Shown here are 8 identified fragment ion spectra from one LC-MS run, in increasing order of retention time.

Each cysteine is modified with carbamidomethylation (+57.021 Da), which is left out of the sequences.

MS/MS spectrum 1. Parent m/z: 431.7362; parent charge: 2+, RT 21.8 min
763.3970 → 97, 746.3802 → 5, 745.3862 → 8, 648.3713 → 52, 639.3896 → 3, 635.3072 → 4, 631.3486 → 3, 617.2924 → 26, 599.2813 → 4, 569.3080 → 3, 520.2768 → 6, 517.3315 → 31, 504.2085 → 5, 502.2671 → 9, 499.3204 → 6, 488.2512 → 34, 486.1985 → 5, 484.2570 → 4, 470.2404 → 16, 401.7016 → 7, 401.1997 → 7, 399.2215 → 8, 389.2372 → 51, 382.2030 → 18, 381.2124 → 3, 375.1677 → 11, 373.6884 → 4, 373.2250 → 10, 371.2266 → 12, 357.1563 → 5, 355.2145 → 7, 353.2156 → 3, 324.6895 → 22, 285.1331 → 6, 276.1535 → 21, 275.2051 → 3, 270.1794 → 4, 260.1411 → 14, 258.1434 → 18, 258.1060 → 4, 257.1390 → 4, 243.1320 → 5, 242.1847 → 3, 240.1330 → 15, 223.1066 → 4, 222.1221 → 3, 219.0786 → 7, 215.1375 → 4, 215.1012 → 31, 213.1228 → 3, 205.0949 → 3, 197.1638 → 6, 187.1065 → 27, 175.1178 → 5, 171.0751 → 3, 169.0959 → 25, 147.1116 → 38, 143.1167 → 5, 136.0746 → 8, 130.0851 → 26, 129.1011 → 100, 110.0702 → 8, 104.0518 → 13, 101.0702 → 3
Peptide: VDMKLEK
Probability: 99%
Modified residues: none; Calculated mass: 861.4630 Da; Bond coverage: 6 of 6; Taxon: Flavobacterium johnsoniae; Neutral mass: 861.458 Da; Residues the ladder does not order: none
Labelled peaks:
m/z 104.05: imm(M)
m/z 129.10: y1-H2O
m/z 130.09: y1-NH3
m/z 147.11: y1
m/z 187.11: a2
m/z 215.10: b2
m/z 215.14: LE-CO internal
m/z 242.18: KL internal
m/z 243.13: LE internal
m/z 258.14: y2-H2O
m/z 260.14: MK internal
m/z 276.15: y2
m/z 324.69: y5++
m/z 371.23: y3-H2O
m/z 373.23: MKL internal
m/z 373.69: y6-NH3++
m/z 375.17: DMK internal
m/z 382.20: y6++
m/z 389.24: y3
m/z 488.25: DMKL internal
m/z 499.32: y4-H2O
m/z 502.27: MKLE internal
m/z 517.33: y4
m/z 569.31: b5-H2O
m/z 631.35: y5-NH3
m/z 648.37: y5
m/z 745.39: y6-H2O
m/z 763.40: y6

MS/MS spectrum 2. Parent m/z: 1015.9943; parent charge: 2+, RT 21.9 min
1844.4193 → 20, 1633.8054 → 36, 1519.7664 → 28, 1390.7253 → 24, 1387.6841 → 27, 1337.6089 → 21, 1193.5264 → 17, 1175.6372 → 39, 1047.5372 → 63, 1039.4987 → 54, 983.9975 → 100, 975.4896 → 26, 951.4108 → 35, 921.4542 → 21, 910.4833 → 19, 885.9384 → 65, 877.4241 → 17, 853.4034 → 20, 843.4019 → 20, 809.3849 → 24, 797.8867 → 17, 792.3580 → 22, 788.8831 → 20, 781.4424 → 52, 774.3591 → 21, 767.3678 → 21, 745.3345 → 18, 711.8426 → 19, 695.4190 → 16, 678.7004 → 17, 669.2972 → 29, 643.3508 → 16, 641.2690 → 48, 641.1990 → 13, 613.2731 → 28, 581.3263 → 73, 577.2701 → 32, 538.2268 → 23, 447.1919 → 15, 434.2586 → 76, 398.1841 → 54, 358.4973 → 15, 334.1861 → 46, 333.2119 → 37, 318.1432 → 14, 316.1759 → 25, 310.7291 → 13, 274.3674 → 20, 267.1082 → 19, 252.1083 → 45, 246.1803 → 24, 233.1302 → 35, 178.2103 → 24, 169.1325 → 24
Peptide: M[+15.9949]LHNESQKHESIFTSVK
Probability: 99%
Modified residues: oxidation on M1; Calculated mass: 2029.9891 Da; Bond coverage: 13 of 16; Taxon: Flavobacterium johnsoniae; Neutral mass: 2029.974 Da; Residues the ladder does not order: M1-L2, S6-Q7, V16-K17
Labelled peaks:
m/z 233.13: a2
m/z 246.18: y2
m/z 252.11: HN internal
m/z 267.11: HE internal
m/z 333.21: y3
m/z 334.19: b3-CH4SO
m/z 398.18: b3
m/z 434.26: y4
m/z 577.27: b5-CH4SO
m/z 581.33: y5
m/z 613.27: a5
m/z 641.27: b5
m/z 643.35: y11-H2O++
m/z 669.30: b11++
m/z 781.44: y7
m/z 792.36: b7-CH4SO
m/z 877.42: y15-NH3++
m/z 885.94: y15++
m/z 910.48: y8
m/z 984.00: parent-CH4SO++
m/z 1047.54: y9
m/z 1175.64: y10
m/z 1390.73: y12
m/z 1519.77: y13
m/z 1633.81: y14

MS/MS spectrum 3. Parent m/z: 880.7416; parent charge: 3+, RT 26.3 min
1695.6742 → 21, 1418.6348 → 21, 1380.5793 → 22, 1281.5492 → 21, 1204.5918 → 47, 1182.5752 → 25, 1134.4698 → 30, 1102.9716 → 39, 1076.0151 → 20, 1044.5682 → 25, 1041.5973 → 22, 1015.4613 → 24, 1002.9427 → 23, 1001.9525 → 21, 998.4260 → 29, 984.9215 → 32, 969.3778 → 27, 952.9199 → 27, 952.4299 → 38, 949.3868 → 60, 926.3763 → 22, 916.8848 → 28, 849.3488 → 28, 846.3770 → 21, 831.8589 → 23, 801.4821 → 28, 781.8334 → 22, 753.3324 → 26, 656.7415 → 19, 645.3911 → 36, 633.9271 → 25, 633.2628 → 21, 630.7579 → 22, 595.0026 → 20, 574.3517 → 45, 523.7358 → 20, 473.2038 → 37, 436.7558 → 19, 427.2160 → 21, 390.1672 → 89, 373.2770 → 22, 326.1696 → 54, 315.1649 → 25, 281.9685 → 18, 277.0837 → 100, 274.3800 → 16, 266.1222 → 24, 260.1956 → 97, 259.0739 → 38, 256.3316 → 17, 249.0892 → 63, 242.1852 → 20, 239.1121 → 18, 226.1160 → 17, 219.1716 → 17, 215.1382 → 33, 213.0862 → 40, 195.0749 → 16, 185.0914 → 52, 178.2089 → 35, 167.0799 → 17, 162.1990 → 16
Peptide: M[+15.9949]ELTFTHHQSAHCENGVASNLLK
Probability: 90%
Modified residues: oxidation on M1; Calculated mass: 2639.2221 Da; Bond coverage: 9 of 22; Taxon: Flavobacterium johnsoniae; Neutral mass: 2639.203 Da; Residues the ladder does not order: M1-E2, T4-H12, E14-N15, G16-V17, S19-N20, L22-K23
Labelled peaks:
m/z 213.09: b2-CH4SO
m/z 242.19: y2-H2O
m/z 249.09: a2
m/z 259.07: b2-H2O
m/z 260.20: y2
m/z 277.08: b2
m/z 315.16: SNL internal
m/z 326.17: b3-CH4SO
m/z 373.28: y3
m/z 390.17: b3
m/z 427.22: b4-CH4SO
m/z 473.20: b4-H2O
m/z 574.35: y5
m/z 645.39: y6
m/z 801.48: y8
m/z 998.43: b17++
m/z 1044.57: y10
m/z 1134.47: b20++
m/z 1182.58: y21++
m/z 1204.59: y11
m/z 1281.55: b11-H2O
m/z 1418.63: b12-H2O

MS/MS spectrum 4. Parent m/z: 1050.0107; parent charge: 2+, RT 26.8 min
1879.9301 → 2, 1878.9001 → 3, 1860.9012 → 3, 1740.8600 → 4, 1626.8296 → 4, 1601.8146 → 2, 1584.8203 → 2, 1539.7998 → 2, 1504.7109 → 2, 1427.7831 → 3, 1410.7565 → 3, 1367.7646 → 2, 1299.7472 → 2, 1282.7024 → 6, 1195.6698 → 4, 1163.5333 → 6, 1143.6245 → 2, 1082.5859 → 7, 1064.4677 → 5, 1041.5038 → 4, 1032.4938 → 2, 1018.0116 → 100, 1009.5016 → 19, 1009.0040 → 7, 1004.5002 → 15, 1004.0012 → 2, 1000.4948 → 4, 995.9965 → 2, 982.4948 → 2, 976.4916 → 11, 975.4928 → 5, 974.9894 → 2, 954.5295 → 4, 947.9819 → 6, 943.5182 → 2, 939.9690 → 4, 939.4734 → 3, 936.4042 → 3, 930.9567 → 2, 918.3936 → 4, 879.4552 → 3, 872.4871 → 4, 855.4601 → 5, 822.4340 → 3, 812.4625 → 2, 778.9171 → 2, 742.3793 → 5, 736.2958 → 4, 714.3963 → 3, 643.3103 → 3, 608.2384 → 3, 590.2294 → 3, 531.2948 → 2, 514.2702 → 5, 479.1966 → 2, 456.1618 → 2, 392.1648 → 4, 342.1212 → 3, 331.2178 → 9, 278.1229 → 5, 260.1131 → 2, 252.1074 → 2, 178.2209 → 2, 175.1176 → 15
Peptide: M[+15.9949]GHNSEQSIQVIVEAERR
Probability: 99%
Modified residues: oxidation on M1; Calculated mass: 2098.0226 Da; Bond coverage: 10 of 17; Taxon: Flavobacterium johnsoniae; Neutral mass: 2098.007 Da; Residues the ladder does not order: Q7-V11, I12-E14, A15-E16
Labelled peaks:
m/z 175.12: y1
m/z 278.12: b3-CH4SO
m/z 331.22: y2
m/z 342.12: b3
m/z 392.16: b4-CH4SO
m/z 456.16: b4
m/z 479.20: b5-CH4SO
m/z 514.27: y4-NH3
m/z 531.29: y4
m/z 608.24: b6-CH4SO
m/z 643.31: y5-NH3
m/z 714.40: y12++
m/z 736.30: b7-CH4SO
m/z 742.38: y6-NH3
m/z 778.92: y13++
m/z 822.43: y14++
m/z 855.46: y7-NH3
m/z 872.49: y7
m/z 879.46: y15++
m/z 936.40: b9-CH4SO
m/z 939.47: y16-NH3++
m/z 939.97: y16-NH3++ isotope
m/z 947.98: y16++
m/z 954.53: y8-NH3
m/z 976.49: y17++
m/z 1018.01: parent-CH4SO++
m/z 1041.50: parent-NH3++
m/z 1064.47: b10-CH4SO
m/z 1082.59: y9-NH3
m/z 1163.53: b11-CH4SO
m/z 1195.67: y10-NH3
m/z 1282.70: y11-NH3
m/z 1410.76: y12-NH3
m/z 1427.78: y12
m/z 1539.80: y13-NH3
m/z 1626.83: y14-NH3
m/z 1740.86: y15-NH3
m/z 1860.90: b17-CH4SO

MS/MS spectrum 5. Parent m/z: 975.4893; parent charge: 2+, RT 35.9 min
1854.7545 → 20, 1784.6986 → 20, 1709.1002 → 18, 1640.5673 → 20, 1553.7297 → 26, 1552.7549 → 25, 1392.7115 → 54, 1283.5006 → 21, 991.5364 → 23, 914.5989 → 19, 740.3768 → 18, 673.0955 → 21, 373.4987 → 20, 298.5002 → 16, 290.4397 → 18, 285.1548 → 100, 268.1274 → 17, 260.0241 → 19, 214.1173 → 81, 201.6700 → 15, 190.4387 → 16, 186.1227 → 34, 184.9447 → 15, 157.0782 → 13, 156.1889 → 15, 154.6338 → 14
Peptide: NVAICPAAYNIVEEMKK
Probability: 90%
Modified residues: only the fixed ones; Calculated mass: 1948.9751 Da; Bond coverage: 4 of 16; Taxon: Flavobacterium johnsoniae; Neutral mass: 1948.964 Da; Residues the ladder does not order: N1-V2, P6-K17
Labelled peaks:
m/z 186.12: a2
m/z 214.12: b2
m/z 268.13: b3-NH3
m/z 285.15: b3
m/z 1392.71: y12
m/z 1552.75: y13

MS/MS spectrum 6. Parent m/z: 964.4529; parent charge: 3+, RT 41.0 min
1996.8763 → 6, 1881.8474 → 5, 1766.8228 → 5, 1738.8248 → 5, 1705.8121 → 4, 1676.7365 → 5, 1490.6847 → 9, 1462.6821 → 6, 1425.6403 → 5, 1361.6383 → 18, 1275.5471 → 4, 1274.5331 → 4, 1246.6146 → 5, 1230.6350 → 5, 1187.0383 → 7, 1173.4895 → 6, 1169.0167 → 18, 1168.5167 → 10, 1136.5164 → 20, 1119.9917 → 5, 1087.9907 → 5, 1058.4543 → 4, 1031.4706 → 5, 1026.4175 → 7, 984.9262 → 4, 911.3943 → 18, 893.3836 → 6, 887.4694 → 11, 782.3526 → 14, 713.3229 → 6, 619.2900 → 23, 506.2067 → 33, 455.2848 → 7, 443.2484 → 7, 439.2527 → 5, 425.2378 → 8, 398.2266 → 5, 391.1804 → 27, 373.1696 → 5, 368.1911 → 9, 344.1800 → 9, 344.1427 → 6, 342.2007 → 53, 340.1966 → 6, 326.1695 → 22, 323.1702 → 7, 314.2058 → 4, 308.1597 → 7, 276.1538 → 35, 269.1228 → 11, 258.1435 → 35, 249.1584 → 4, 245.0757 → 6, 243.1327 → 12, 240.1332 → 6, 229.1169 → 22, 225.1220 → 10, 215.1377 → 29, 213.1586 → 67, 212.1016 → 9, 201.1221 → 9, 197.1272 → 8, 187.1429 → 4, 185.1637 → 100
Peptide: IVELTPNGVIDRYM[+15.9949]TFDEYLDDEK
Probability: 99%
Modified residues: oxidation on M14; Calculated mass: 2890.3583 Da; Bond coverage: 15 of 23; Taxon: Flavobacterium johnsoniae; Neutral mass: 2890.337 Da; Residues the ladder does not order: I1-V2, N7-V9, I10-M14, E23-K24
Labelled peaks:
m/z 185.16: a2
m/z 187.14: LT-CO internal
m/z 197.13: LT-H2O internal
m/z 201.12: VE-CO internal
m/z 212.10: PN internal
m/z 213.16: b2
m/z 215.14: LT internal
m/z 225.12: EL-H2O internal
m/z 229.12: VE internal
m/z 243.13: EL internal
m/z 245.08: DE internal
m/z 258.14: y2-H2O
m/z 269.12: PNG internal
m/z 276.15: y2
m/z 314.21: a3
m/z 326.17: ELT-H2O internal
m/z 342.20: b3
m/z 344.14: LDD internal
m/z 344.18: ELT internal
m/z 368.19: PNGV internal
m/z 373.17: y3-H2O
m/z 391.18: y3
m/z 443.25: VELT internal
m/z 455.28: b4
m/z 506.21: y4
m/z 619.29: y5
m/z 782.35: y6
m/z 893.38: y7-H2O
m/z 911.39: y7
m/z 984.93: y15++
m/z 1026.42: y8
m/z 1087.99: y18-CH4SO++
m/z 1119.99: y18++
m/z 1136.52: y19-CH4SO++
m/z 1168.52: y19++
m/z 1169.02: y19++ isotope
m/z 1173.49: y9
m/z 1274.53: y10
m/z 1275.55: y10 isotope
m/z 1676.74: y13-CH4SO

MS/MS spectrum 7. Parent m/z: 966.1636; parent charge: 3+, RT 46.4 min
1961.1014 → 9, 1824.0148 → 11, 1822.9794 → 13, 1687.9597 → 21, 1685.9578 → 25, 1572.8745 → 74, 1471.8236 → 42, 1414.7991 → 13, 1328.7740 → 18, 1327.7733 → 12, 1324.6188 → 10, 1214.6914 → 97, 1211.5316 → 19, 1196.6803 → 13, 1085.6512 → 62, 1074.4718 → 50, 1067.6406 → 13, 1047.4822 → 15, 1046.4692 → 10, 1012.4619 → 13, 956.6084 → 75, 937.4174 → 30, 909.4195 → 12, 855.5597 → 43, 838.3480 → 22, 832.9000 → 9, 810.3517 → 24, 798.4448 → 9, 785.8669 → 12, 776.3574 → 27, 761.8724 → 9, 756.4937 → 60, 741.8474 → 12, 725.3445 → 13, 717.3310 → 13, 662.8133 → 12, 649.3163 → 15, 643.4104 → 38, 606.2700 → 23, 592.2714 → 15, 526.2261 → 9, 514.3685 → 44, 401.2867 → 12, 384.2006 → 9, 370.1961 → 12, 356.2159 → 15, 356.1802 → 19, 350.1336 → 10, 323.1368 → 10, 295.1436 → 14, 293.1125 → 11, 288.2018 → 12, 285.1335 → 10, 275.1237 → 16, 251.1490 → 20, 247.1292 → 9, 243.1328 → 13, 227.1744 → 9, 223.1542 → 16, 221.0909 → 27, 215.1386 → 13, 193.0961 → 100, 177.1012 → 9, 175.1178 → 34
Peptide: GYEGFFHVHHLTGSIEETVLELIIR
Probability: 99%
Modified residues: none; Calculated mass: 2895.4919 Da; Bond coverage: 20 of 24; Taxon: Flavobacterium johnsoniae; Neutral mass: 2895.469 Da; Residues the ladder does not order: G1-Y2, G4-H7
Labelled peaks:
m/z 175.12: y1
m/z 193.10: a2
m/z 215.14: LT internal
m/z 221.09: b2
m/z 223.15: HL-CO internal
m/z 227.17: LI internal
m/z 243.13: IE internal
m/z 247.13: HH-CO internal
m/z 251.15: HL internal
m/z 275.12: HH internal
m/z 285.13: FH internal
m/z 288.20: y2
m/z 293.11: YE internal
m/z 295.14: FF internal
m/z 350.13: b3
m/z 356.22: LEL internal
m/z 384.20: FHV internal
m/z 401.29: y3
m/z 514.37: y4
m/z 606.27: b10++
m/z 643.41: y5
m/z 662.81: b11++
m/z 741.85: b13++
m/z 756.49: y6
m/z 776.36: b14-H2O++
m/z 810.35: a7
m/z 832.90: b15-H2O++
m/z 838.35: b7
m/z 855.56: y7
m/z 909.42: a8
m/z 937.42: b8
m/z 956.61: y8
m/z 1012.46: b18-H2O++
m/z 1067.64: y9-H2O
m/z 1074.47: b9
m/z 1085.65: y9
m/z 1196.68: y10-H2O
m/z 1211.53: b10
m/z 1214.69: y10
m/z 1324.62: b11
m/z 1327.77: y11
m/z 1328.77: y11 isotope
m/z 1414.80: y12
m/z 1471.82: y13
m/z 1572.87: y14
m/z 1685.96: y15

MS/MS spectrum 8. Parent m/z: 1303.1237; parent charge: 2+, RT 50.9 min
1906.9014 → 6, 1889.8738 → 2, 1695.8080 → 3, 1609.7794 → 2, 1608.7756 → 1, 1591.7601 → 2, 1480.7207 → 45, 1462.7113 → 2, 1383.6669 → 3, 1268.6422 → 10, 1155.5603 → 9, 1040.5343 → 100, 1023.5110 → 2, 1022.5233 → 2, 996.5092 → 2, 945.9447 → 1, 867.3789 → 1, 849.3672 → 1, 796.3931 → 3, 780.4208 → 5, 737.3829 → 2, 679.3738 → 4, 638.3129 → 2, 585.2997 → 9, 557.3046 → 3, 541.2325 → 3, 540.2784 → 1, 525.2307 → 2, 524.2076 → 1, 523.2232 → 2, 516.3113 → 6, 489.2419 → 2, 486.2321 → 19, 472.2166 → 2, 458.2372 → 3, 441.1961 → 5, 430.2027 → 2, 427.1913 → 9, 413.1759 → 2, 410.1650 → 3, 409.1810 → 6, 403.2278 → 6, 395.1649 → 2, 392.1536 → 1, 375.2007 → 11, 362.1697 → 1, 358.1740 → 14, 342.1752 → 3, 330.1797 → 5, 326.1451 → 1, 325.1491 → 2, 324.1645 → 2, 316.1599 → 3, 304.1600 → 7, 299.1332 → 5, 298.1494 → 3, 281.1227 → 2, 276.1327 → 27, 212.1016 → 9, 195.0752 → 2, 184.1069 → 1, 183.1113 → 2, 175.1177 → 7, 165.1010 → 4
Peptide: [-17.0265]-QVFQVNPNSQPDLDPYTYLVER
Probability: 99%
Modified residues: cyclisation to pyroglutamate on the N-terminus; Calculated mass: 2604.2496 Da; Bond coverage: 18 of 21; Taxon: Flavobacterium johnsoniae; Neutral mass: 2604.233 Da; Residues the ladder does not order: Q1-F3, P15-Y16
Labelled peaks:
m/z 175.12: y1
m/z 183.11: a2
m/z 184.11: NP-CO internal
m/z 212.10: NP internal
m/z 276.13: FQ internal
m/z 281.12: PNS-H2O internal
m/z 299.13: PNS internal
m/z 304.16: y2
m/z 326.15: NPN internal
m/z 330.18: a3
m/z 342.18: QVN internal
m/z 358.17: b3
m/z 362.17: PYT internal
m/z 375.20: VFQ internal
m/z 403.23: y3
m/z 413.18: NPNS internal
m/z 427.19: PNSQ internal
m/z 441.20: PDLD internal
m/z 458.24: a4
m/z 486.23: b4
m/z 489.24: FQVN internal
m/z 516.31: y4
m/z 525.23: PYTY internal
m/z 557.30: a5
m/z 585.30: b5
m/z 638.31: PYTYL internal
m/z 679.37: y5
m/z 737.38: PYTYLV internal
m/z 780.42: y6
m/z 796.39: b7
m/z 1022.52: y8-H2O
m/z 1023.51: y8-NH3
m/z 1040.53: y8
m/z 1155.56: y9
m/z 1268.64: y10
m/z 1383.67: y11
m/z 1462.71: y12-H2O
m/z 1480.72: y12
m/z 1591.76: y13-NH3
m/z 1608.78: y13
m/z 1609.78: y13 isotope
m/z 1695.81: y14
m/z 1889.87: y16-NH3
m/z 1906.90: y16

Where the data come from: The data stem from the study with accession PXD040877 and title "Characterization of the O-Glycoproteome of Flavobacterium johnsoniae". The biological source of the sample is Flavobacterium johnsoniae UW101. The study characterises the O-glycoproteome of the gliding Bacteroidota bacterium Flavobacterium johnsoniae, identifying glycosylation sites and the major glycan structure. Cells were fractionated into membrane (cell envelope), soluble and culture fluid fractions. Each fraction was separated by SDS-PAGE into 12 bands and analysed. Sample details: strain: UW101; material: soluble fraction; extract: SDS-PAGE gel bands, trypsin digest. Peptides were produced with trypsin as the protease. Note that the instrument was Orbitrap Fusion Lumos.